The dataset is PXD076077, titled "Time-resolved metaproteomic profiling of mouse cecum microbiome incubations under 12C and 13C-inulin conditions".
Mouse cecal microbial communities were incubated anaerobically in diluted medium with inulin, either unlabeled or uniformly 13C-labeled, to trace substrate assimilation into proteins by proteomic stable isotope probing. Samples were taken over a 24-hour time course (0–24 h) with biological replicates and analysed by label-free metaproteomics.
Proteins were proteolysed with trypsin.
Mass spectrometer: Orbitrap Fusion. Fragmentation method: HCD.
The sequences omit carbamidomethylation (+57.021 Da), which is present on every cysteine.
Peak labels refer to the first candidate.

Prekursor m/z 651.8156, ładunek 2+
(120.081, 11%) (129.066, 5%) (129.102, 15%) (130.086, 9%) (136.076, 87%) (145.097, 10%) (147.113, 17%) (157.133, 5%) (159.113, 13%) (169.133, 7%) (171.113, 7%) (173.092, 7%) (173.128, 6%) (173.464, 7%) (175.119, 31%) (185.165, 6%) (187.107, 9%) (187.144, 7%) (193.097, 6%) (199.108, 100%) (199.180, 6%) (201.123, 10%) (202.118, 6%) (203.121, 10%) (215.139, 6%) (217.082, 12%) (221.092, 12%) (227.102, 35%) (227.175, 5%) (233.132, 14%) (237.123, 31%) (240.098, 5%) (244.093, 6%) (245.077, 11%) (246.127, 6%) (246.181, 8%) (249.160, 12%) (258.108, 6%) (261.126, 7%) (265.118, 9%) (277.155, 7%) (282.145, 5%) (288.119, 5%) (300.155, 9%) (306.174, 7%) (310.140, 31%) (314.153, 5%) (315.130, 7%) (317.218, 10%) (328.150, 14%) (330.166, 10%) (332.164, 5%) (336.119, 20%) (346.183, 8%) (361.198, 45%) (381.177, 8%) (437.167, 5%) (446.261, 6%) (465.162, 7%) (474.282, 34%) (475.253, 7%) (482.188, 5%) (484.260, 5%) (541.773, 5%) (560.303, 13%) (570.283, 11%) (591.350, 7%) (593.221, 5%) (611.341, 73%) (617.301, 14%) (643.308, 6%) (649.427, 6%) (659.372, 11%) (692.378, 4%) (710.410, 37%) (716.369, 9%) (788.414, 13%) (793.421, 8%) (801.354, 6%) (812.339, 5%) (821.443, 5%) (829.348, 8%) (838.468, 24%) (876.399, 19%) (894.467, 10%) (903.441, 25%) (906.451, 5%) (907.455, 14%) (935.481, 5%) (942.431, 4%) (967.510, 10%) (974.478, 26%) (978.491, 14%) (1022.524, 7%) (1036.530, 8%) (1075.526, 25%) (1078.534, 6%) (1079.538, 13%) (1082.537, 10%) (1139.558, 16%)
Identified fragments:
* 175.119 = y1 +R
* 361.198 = y2 +W
* 474.282 = y3 +I
* 611.341 = y4 +H
* 710.410 = y5 +V
* 838.468 = y6 +Q
* 967.510 = y7 +E
* 484.260 = y7^2+
* 1082.537 = y8 +D
* 541.773 = y8^2+
* 1139.558 = y9 +G
* 570.283 = y9^2+
* 221.092 = b2 +YG
* 336.119 = b3 +D
* 465.162 = b4 +E
* 593.221 = b5 +Q
* 829.348 = b7 +VH
* 942.431 = b8 +I
* 821.443 = y6-17
* 475.253 = y7-18^2+
* 193.097 = a2
* 437.167 = a4
* 801.354 = a7
* 643.308 = prec-17^2+
* 136.076 = immonium Y
Likeliest peptide: YGDEQVHIWR
Assignment confidence: 99%
Modifications: none | Calculated monoisotopic mass: 1301.6153 Da | Intensity explained: 36% | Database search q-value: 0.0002 | Neutral mass: 1301.617 Da